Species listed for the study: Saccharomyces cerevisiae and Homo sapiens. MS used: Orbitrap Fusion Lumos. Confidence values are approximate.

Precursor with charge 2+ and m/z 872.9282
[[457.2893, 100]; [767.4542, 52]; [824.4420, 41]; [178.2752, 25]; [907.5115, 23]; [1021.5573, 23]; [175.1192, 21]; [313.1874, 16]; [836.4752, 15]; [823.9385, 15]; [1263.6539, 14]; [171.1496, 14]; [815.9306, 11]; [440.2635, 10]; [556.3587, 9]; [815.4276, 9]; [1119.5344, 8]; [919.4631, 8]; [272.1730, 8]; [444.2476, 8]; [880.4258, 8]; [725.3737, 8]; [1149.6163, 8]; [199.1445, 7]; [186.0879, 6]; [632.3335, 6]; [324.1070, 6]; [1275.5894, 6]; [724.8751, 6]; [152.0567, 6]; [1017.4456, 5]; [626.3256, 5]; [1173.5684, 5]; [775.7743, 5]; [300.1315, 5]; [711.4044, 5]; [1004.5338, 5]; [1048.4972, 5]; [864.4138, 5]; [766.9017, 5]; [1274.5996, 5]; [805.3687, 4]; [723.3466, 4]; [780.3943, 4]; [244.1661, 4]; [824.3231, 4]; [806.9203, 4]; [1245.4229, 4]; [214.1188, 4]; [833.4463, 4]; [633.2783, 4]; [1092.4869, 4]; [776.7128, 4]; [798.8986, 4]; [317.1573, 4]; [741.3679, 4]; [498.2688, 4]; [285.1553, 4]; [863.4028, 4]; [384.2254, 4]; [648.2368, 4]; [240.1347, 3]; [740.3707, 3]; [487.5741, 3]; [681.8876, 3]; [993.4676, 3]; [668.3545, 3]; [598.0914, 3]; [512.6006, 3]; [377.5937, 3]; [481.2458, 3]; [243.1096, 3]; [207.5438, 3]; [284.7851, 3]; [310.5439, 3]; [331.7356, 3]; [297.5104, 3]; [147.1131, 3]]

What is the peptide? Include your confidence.
#1 VVNANQNAS(+79.97)PNVPGKR (prob. 99%)

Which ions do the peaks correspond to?
| m/z | ion |
|---|---|
| 457.2893 | y4 |
| 767.4542 | y7 |
| 907.5115 | y9-H3PO4 |
| 1021.5573 | y10-H3PO4 |
| 175.1192 | y1 |
| 313.1874 | b3 |
| 836.4752 | y8-H3PO4 |
| 823.9385 | parent-H3PO4++ |
| 1263.6539 | y12-H3PO4 |
| 171.1496 | a2 |
| 440.2635 | y4-NH3 |
| 556.3587 | y5 |
| 1119.5344 | y10 |
| 880.4258 | b9-H3PO4 |
| 725.3737 | y14-H3PO4++ isotope |
| 1149.6163 | y11-H3PO4 |
| 199.1445 | b2 |
| 186.0879 | int. NA |
| 632.3335 | y12-H3PO4++ |
| 724.8751 | y14-H3PO4++ |
| 626.3256 | b6 |
| 300.1315 | int. NAN |
| 864.4138 | parent-NH3++ |
| 723.3466 | b7-NH3 |
| 214.1188 | int. VN |
| 498.2688 | b5 |
| 285.1553 | int. VNA |
| 384.2254 | b4 |
| 740.3707 | b7 |
| 481.2458 | b5-NH3 |
| 243.1096 | int. NQ |

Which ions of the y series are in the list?
y1, y4, y5, y7 and y10.

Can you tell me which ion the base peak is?
The peak at m/z 457.2893 belongs to y4, i.e. the last 4 residues (PGKR), charge 1+.

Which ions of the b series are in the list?
b2, b3, b4, b5, b6 and b7.

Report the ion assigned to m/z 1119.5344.
For m/z 1119.5344, the assignment is y10: the last 10 residues (NASPNVPGKR), charge 1+.